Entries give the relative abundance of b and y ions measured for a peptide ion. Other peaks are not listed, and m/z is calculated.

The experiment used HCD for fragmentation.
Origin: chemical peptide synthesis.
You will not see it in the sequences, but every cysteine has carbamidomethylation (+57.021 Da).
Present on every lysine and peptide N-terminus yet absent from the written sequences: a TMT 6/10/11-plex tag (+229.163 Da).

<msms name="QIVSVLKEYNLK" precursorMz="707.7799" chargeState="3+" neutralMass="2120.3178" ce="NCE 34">
<masses>358.229 376.276 471.313 489.360 570.381 603.403 613.915 626.887 657.413 678.437 683.429 732.963 756.482 759.968 766.466 776.479 816.990 826.013 869.566 873.532 882.555 895.509 1252.767</masses>
<heights>100 53 54 29 35 29 44 31 26 63 41 17 17 18 33 42 26 50 12 12 61 17 3</heights>
<label>"b(1)" "y(1)" "b(2)" "y(2)" "b(3)" "y(3)" "b(7)++" "y(6)++" "b(4)" "b(8)++" "y(7)++" "y(8)++" "b(5)" "b(9)++" "y(4)" "y(9)++" "b(10)++" "y(10)++" "b(6)" "b(11)++" "y(11)++" "y(5)" "y(6)"</label>
</msms>

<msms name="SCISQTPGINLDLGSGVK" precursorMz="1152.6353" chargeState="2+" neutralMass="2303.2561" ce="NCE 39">
<masses>317.202 376.276 475.344 477.233 532.366 590.317 619.398 676.419 677.349 789.503 805.408 904.530 906.455 1017.614 1060.529 1131.657 1173.614 1398.815 1499.863 1515.767</masses>
<heights>37 100 19 96 41 57 34 59 45 92 95 28 95 13 12 25 7 50 8 7</heights>
<label>"b(1)" "y(1)" "y(2)" "b(2)" "y(3)" "b(3)" "y(4)" "y(5)" "b(4)" "y(6)" "b(5)" "y(7)" "b(6)" "y(8)" "b(8)" "y(9)" "b(9)" "y(12)" "y(13)" "b(12)"</label>
</msms>

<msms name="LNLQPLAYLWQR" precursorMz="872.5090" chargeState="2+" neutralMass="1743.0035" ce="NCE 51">
<masses>175.119 303.178 343.254 457.297 489.257 570.381 602.341 698.440 765.404 795.493 836.441 908.577 979.614 1046.578</masses>
<heights>38 13 73 100 6 32 3 47 2 2 1 4 1 2</heights>
<label>"y(1)" "y(2)" "b(1)" "b(2)" "y(3)" "b(3)" "y(4)" "b(4)" "y(5)" "b(5)" "y(6)" "b(6)" "b(7)" "y(8)"</label>
</msms>

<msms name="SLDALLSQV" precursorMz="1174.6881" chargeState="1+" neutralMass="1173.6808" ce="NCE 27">
<masses>317.202 333.177 430.286 545.313 616.350 729.434 842.518 858.493 929.551 1057.609</masses>
<heights>5 1 10 54 34 84 100 1 45 34</heights>
<label>"b(1)" "y(3)" "b(2)" "b(3)" "b(4)" "b(5)" "b(6)" "y(8)" "b(7)" "b(8)"</label>
</msms>

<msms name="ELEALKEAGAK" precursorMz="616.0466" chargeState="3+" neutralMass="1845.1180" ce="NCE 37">
<masses>359.213 376.276 447.313 472.297 504.334 531.340 571.863 575.371 587.882 601.339 623.400 636.384 671.903 672.377 687.922 700.414 704.414 735.932 744.464 785.461 1061.672 1142.719 1174.756 1271.761 1342.798 1374.836</masses>
<heights>100 50 20 38 70 43 64 88 34 74 74 89 41 62 46 25 60 25 78 32 9 3 3 3 2 1</heights>
<label>"b(1)" "y(1)" "y(2)" "b(2)" "y(3)" "y(6)++" "b(6)++" "y(4)" "y(7)++" "b(3)" "y(8)++" "b(7)++" "b(8)++" "b(4)" "y(9)++" "b(9)++" "y(5)" "b(10)++" "y(10)++" "b(5)" "y(6)" "b(6)" "y(7)" "b(7)" "b(8)" "y(9)"</label>
</msms>